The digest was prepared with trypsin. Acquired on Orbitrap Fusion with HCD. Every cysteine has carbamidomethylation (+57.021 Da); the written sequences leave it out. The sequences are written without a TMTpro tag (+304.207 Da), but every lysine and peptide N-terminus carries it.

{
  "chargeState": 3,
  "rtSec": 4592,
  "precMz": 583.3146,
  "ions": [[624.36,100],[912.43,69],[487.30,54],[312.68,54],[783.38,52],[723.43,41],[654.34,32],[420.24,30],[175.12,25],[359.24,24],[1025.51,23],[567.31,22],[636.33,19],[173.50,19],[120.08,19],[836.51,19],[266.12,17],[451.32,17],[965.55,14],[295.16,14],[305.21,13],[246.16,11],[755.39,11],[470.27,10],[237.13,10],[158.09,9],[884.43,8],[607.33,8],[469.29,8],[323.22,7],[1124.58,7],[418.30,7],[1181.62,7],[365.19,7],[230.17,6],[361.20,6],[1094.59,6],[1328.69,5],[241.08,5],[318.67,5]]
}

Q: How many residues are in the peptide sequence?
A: Length: 12 residues.

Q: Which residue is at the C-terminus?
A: R, that is, arginine.

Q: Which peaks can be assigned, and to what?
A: y1 +R 175.12; y2 +A 246.16; y3 +L 359.24; y4 +Q 487.30; y5 +H 624.36; y5^2 312.68; y6 +V 723.43; y7 +L 836.51; y8 +E 965.55; y9 +E 1094.59; y10 +S 1181.62; y11 +F 1328.69; b1 +D 420.24; b2 +F 567.31; b3 +S 654.34; b4 +E 783.38; b5 +E 912.43; b6 +L 1025.51; b7 +V 1124.58; y1-17 158.09; y4-18 469.29; y4-17 470.27; y5-17 607.33; b3-18 636.33; a4 755.39; a5 884.43; internal VH 237.13; internal HQ 266.12; internal VHQ 365.19; Imm-F 120.08; cleaved tag 305.21

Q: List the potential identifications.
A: DFSEELVHQLAR
Posterior probability: 0.99

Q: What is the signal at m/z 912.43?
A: m/z 912.43 is identified as b5, representing the first 5 residues (DFSEE), charge 1+.

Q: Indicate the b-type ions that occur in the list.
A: b1, b2, b3, b4, b5, b6 and b7.

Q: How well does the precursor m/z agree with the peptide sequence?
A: Calculated m/z: 583.3148; error: -0.3 ppm.

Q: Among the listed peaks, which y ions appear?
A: y1, y2, y3, y4, y5, y6, y7, y8, y9, y10 and y11.